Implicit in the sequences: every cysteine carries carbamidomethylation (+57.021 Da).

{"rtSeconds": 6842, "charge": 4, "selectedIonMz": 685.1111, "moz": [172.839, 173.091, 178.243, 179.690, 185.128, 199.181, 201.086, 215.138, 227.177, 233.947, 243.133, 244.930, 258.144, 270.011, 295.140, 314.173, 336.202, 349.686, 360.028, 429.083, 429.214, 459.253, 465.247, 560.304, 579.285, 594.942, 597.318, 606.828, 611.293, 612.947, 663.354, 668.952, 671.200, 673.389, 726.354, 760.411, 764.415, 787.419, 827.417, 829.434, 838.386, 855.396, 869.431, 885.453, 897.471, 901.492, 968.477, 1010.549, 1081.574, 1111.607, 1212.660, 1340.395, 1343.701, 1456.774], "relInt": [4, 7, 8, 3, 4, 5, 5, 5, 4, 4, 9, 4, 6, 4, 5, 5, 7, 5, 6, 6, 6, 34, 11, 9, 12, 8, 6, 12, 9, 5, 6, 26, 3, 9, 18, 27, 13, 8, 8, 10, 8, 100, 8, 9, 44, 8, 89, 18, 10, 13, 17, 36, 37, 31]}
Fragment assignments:
- y4, 459.25
- y5 +T, 560.30
- y6 +I, 673.39
- y7 +S, 760.41
- y8 +H, 897.47
- y9 +I, 1010.55
- y10 +T, 1111.61
- y11 +T, 1212.66
- y11(2+), 606.83
- y12 +M, 1343.70
- y13 +L, 1456.77
- y14(2+) +A, 764.42
- b3 +VVH, 336.20
- b4 +E, 465.25
- b5 +N, 579.29
- b6 +F, 726.35
- b7 +E, 855.40
- b8 +I, 968.48
- b9 +I, 1081.57
- y2-NH3, 258.14
- y3-NH3(2+), 173.09
- y12-H2O(2+), 663.35
- b7-NH3, 838.39
- int AL, 185.13
- int EA, 201.09
- int TI, 215.14
- int EI, 243.13
Putative peptide: VVHENFEIIEALMTTIHSITPSQK, probability 99%
Mods: none | Elemental formula: C122H197N31O38S | Calculated mass: 2736.4157 Da | Mass error: -0.1 ppm | Cleavages seen: 18 of 23 | Order not fixed by the main ion series: V1-H3, P21-K24

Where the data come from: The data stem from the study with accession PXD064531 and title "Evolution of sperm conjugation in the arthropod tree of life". The study traces how sperm conjugation evolved across arthropods and uses comparative proteomics of spermatostyles (sperm conjugate structures) from true bugs to test for molecular convergence with beetles. Spermatostyles pooled from several males were prepared in two replicate samples per species, each split into four gel slices. Conditions of this sample: organism: Cuerna striata; material: spermatostyles (pooled from several males); extract: SDS-PAGE gel slice, in-gel tryptic digest; fraction: gel slice 2. Protease for the digest: trypsin. Source instrument: Orbitrap Fusion Lumos.